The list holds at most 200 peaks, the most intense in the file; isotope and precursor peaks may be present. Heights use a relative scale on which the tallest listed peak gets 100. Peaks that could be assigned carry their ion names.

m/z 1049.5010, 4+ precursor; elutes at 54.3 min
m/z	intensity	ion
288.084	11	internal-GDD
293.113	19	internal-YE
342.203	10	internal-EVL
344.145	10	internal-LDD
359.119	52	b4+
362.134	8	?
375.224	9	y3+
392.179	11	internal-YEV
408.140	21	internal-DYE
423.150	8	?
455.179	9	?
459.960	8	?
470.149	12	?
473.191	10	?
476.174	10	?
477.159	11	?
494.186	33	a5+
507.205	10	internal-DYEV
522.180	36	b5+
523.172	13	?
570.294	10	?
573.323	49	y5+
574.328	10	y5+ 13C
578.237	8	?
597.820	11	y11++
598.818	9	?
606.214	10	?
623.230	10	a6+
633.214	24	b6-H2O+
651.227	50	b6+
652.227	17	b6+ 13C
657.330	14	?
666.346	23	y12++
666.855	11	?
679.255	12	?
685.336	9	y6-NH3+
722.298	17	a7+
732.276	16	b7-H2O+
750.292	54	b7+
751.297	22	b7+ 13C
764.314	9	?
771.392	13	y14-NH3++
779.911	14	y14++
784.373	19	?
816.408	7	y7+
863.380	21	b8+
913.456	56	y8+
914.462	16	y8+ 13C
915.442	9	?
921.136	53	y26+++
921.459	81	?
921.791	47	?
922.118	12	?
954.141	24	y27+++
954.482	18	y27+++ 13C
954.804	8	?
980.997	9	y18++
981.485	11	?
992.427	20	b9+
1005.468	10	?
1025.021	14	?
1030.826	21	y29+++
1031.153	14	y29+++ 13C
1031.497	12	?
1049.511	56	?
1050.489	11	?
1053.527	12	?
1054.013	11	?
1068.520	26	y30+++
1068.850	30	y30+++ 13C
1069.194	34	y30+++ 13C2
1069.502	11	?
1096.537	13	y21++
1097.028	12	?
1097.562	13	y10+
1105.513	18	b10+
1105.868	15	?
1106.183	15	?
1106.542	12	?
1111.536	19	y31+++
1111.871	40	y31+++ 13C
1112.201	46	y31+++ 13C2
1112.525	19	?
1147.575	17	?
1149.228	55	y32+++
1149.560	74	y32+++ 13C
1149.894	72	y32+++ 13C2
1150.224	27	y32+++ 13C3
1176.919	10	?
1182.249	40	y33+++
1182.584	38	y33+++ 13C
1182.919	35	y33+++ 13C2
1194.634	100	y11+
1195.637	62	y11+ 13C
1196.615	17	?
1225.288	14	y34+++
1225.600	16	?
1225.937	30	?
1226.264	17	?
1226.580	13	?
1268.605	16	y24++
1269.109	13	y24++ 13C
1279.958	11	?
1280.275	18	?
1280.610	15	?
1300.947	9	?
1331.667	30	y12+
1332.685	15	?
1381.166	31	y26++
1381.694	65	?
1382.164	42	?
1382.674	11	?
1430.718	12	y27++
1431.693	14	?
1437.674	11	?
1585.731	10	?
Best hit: AGDDYEVLELDDVPKENTSGSSSLDQVHPALPNEPTVEK
How sure: confident
Other candidates: none in contention
Molecular formula: C179H280N46O70; Precursor error: -0.4 ppm; Organism: Mus musculus; Measured neutral mass: 4193.975 Da

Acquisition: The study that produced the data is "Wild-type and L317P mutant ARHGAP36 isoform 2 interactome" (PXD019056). The sample originates from Mus musculus. Conditions of this sample: strain: NIH-3T3; material: fibroblast cells; treatment: retroviral transduction of ARHGAP36-LAP; time: 24 hours after transduction; medium: DMEM with 10% calf serum; extract: LAP tandem affinity purification (anti-GFP and S-protein beads), on-bead digest. Protease used: trypsin.